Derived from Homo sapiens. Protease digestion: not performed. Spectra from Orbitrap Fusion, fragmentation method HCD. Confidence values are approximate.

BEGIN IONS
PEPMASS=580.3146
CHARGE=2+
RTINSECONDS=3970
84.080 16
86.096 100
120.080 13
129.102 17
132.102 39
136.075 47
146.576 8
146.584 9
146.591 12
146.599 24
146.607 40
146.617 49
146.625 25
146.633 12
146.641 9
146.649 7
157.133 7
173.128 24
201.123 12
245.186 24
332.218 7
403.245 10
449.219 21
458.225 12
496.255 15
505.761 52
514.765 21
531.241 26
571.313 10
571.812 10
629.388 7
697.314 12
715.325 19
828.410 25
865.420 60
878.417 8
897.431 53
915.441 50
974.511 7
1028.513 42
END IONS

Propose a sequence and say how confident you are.
#1 KTADDPSLSLI, very high

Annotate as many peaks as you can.
m/z 84.080: imm. K-NH3
m/z 86.096: imm. L/I
m/z 132.102: y1
m/z 173.128: int. SL-CO
m/z 201.123: int. SL
m/z 245.186: y2
m/z 332.218: y3
m/z 449.219: b9-H2O++
m/z 458.225: b9++
m/z 505.761: b10-H2O++
m/z 514.765: b10++
m/z 531.241: b5
m/z 571.313: p-H2O++
m/z 571.812: p-H2O++ M+1
m/z 629.388: y6
m/z 697.314: b7-H2O
m/z 715.325: b7
m/z 828.410: b8
m/z 897.431: b9-H2O
m/z 915.441: b9

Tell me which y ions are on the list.
y1, y2, y3 and y6.

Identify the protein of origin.
Dolichyl-diphosphooligosaccharide--protein glycosyltransferase 48 kDa subunit (DDOST, P39656), residues 77 to 87.